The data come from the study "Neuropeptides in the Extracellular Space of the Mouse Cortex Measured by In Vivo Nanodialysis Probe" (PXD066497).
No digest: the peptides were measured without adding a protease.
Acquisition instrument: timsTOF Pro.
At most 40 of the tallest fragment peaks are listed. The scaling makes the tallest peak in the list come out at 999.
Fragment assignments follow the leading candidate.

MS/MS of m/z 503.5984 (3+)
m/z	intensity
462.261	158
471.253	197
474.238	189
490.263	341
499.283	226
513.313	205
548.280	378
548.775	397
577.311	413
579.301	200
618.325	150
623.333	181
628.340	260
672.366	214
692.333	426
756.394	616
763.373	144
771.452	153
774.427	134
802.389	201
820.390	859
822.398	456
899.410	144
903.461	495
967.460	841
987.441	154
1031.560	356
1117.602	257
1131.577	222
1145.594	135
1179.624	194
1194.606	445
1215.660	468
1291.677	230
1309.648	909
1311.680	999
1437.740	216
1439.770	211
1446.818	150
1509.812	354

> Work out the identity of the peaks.
490.263 (int DVKF); 513.313 (y5-CH4SO); 548.280 (y10++); 577.311 (y5); 628.340 (y6-CH4SO); 672.366 (b13++); 692.333 (y6); 756.394 (y8-CH4SO); 763.373 (y7); 802.389 (y8-H2O); 820.390 (y8); 903.461 (y9-CH4SO); 967.460 (y9); 1031.560 (y10-CH4SO); 1309.648 (y12); 1437.740 (y13)

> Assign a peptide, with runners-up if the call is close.
AKDVKFGADARALM(ox)
Probability: 99%